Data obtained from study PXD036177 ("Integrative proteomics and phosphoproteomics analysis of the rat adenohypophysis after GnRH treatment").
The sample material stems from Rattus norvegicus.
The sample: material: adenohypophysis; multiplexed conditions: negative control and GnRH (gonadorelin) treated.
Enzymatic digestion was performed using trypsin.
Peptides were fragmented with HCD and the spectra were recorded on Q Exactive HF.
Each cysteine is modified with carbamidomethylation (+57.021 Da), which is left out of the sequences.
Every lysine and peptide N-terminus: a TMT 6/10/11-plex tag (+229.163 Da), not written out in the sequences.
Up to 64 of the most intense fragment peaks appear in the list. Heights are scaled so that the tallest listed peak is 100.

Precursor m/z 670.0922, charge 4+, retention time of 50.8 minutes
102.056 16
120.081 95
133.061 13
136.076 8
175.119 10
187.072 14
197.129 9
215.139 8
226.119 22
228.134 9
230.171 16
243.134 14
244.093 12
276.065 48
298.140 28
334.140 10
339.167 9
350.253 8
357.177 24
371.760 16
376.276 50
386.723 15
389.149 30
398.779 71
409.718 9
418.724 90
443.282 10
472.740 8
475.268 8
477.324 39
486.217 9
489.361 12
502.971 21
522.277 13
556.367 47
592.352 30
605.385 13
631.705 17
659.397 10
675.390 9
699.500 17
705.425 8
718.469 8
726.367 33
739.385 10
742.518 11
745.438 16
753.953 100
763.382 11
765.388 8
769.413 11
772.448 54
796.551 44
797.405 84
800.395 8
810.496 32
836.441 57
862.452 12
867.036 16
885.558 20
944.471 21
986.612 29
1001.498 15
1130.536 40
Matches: {"EYFGAFGEIENIELPM[Oxidation]DTK": "secure, 99%"}
PTMs: oxidation on M16
Elemental formula: C116[13C]8H187N23[15N]2O38S
Error: -0.1 ppm
Share of listed intensity explained: 46%
Bond coverage: 12 of 18
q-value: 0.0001
Source protein: Heterogeneous nuclear ribonucleoprotein D-like (Hnrnpdl, Q3SWU3)
Taxon: Rattus norvegicus
Order not shown by the fragments: E1-Y2, F3-G4, I9-E13
Fragment ions: imm E at 102.056 | imm F at 120.081 | imm Y at 136.076 | cleaved tag at 230.171 | int(FGE) at 334.140 | int(IEN-H2O) at 339.167 | int(IEN) at 357.177 | y1 at 376.276 | y5-CH4SO++ at 386.723 | y5-H2O++ at 409.718 | y5++ at 418.724 | y6++ at 475.268 | y2 at 477.324 | int(EIEN) at 486.217 | b2 at 522.277 | y3 at 592.352 | y4-CH4SO at 675.390 | b4 at 726.367 | y4 at 739.385 | a5 at 769.413 | b5 at 797.405 | y5 at 836.441 | b6 at 944.471 | b7 at 1001.498 | b8 at 1130.536